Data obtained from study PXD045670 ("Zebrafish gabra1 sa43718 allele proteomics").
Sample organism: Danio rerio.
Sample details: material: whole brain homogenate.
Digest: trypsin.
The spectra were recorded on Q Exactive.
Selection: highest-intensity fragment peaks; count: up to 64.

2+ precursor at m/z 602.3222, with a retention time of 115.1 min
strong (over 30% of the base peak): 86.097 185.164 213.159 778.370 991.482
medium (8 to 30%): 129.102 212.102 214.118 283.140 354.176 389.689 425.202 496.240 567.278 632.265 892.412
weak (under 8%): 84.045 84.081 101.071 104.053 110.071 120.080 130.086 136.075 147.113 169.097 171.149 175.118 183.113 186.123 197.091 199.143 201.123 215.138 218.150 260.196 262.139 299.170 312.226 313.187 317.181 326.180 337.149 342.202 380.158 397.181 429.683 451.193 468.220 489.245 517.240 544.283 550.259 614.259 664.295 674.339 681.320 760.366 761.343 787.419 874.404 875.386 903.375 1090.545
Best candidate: IVVNPNAAYDK - very strong, 99%
Precursor error: +0.3 ppm | Matched intensity: 86% | Source protein: Dynactin subunit 2 (dctn2, Q7T3H1) | Protein positions: 48-58 | Neutral mass: 1202.630 Da
Ion assignments: immonium K-NH3 at 84.081, immonium L/I at 86.097, y(1)-H2O at 129.102, y(1)-NH3 at 130.086, immonium Y at 136.075, y(1) at 147.113, int(VV-CO) at 171.149, a(2) at 185.164, int(VN-CO) at 186.123, int(VV) at 199.143, int(NP) at 212.102, b(2) at 213.159, int(VN) at 214.118, y(2) at 262.139, int(PNA) at 283.140, b(3) at 312.226, int(VVN) at 313.187, int(PNAA) at 354.176, y(7)++ at 389.689, int(NPNA) at 397.181, y(3) at 425.202, y(4) at 496.240, int(PNAAY) at 517.240, y(5) at 567.278, int(PNAAYD) at 632.265, y(6)-NH3 at 664.295, y(6) at 681.320, y(7)-H2O at 760.366, y(7)-NH3 at 761.343, y(7) at 778.370, y(8)-H2O at 874.404, y(8)-NH3 at 875.386, y(8) at 892.412, y(9) at 991.482, y(10) at 1090.545